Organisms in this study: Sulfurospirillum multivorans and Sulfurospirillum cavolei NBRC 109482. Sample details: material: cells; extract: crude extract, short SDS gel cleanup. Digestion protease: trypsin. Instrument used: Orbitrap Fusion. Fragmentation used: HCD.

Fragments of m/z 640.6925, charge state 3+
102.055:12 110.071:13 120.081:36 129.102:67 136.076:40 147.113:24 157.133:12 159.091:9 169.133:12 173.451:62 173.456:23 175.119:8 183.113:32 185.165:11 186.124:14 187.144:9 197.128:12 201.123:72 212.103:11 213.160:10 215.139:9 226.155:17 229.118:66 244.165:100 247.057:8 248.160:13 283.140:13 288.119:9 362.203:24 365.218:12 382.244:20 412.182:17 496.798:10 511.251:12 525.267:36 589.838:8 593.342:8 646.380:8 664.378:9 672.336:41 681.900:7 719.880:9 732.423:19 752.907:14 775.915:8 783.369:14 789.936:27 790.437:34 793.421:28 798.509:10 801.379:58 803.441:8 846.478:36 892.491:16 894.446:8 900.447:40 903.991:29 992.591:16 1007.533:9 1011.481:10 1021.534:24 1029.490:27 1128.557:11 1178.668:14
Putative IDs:
- LDLDTALWH[+57.0215]LIQSLPK [90%]
Modified residues: carbamidomethylation on H9; Theoretical neutral mass: 1919.0516 Da; Share of listed intensity explained: 42%; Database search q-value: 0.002; Observed mass: 1919.056 Da
Fragment matches: 110.071 is H immonium; 129.102 is y1-H2O; 147.113 is y1; 159.091 is W immonium; 201.123 is a2; 226.155 is y2-H2O; 229.118 is b2; 244.165 is y2; 288.119 is internal DTA; 496.798 is y8++; 589.838 is y9++; 646.380 is y10++; 681.900 is y11++; 732.423 is y12++; 789.936 is y13++; 790.437 is y13++ iso1; 798.509 is y7; 846.478 is y14++; 903.991 is y15++; 992.591 is y8; 1178.668 is y9